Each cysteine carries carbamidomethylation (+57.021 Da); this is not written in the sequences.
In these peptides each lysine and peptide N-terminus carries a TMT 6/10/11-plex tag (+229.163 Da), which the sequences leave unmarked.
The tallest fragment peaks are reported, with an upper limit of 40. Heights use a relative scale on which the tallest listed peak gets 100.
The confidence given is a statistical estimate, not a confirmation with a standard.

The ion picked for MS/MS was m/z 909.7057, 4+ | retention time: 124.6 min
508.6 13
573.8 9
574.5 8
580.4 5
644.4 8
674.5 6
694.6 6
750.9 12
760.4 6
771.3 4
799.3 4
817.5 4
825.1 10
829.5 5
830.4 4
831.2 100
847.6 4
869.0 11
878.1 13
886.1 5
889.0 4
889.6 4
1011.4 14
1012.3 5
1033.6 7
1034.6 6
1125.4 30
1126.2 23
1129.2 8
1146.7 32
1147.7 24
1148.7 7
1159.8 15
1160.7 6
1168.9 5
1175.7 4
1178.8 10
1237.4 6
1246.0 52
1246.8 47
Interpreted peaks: y17++ (1011.4) | y19++ +PM (1125.4) | y19+++ (750.9) | y22++ +PGS (1246.0) | y22+++ (831.2) | b5 (760.4) | b6 +S (847.6) | b7 +W (1033.6) | b8 +L (1146.7) | b8++ (573.8) | y20-H2O++ (1159.8) | y22-H2O+++ (825.1) | b6-H2O (829.5) | b8 M+1 (1147.7)
Interpretation: TPMNSSWLPGSPMPQAQSPEEGQRPPAGDK (confidence 0.90)
Mods: only the fixed ones
Calculated mass: 3634.7914 Da
Share of listed intensity explained: 59%
Bond coverage: 6 of 29
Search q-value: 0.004
Species: Homo sapiens
Order taken from the database: T1-S5, P9-S11, P12-M13, P14-K30

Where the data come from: Source species: Homo sapiens. The sample: run type: fraction series; strain: Jurkat; material: cells; health: T-cell acute lymphoblastic leukemia cell line; time: 4 hours; tmt channels: vehicle (DMSO) x3, ALV1 1 µM, ALV2 1 µM; fraction: 17. Peptides were produced with trypsin as the protease. Tandem mass spectra were obtained on Orbitrap Fusion Lumos by means of CID fragmentation. Fragment m/z values are accurate only to about 0.5.